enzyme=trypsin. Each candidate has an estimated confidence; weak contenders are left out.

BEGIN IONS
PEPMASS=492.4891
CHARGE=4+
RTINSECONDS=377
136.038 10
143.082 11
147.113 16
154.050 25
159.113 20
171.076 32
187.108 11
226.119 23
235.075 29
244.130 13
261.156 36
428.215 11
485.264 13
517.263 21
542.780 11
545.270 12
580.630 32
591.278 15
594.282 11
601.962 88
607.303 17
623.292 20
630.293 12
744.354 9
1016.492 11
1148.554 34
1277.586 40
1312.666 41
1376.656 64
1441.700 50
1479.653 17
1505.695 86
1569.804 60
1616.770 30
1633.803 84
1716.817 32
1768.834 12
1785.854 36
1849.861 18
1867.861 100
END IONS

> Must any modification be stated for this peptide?
Yes, the peptide carries oxidation on M3 and oxidation on M10.

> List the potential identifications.
VSM[Oxidation]KEVEDQM[Oxidation]RNVQNK (0.99)

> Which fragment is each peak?
y1 147.113
y2 261.156
y8++ 517.263
y9 1148.554
y10 1277.586
y11 1376.656
y12 1505.695
y13 1633.803
y13+++ 545.270
y14+++ 594.282
y15 1867.861
y15+++ 623.292
b2 187.108
b5 591.278
b12 1479.653
y2-NH3 244.130
y8-NH3 1016.492
y8-CH4SO++ 485.264
y10-H2O++ 630.293
y11-CH4SO 1312.666
y12-CH4SO 1441.700
y12-H2O++ 744.354
y13-CH4SO 1569.804
y13-NH3 1616.770
y15-H2O 1849.861
a2 159.113
internal-SM[Oxidation] 235.075

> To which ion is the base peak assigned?
m/z 1867.861 is identified as y15, representing the last 15 residues (SMKEVEDQMRNVQNK), charge 1+.

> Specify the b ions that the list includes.
b2, b5 and b12.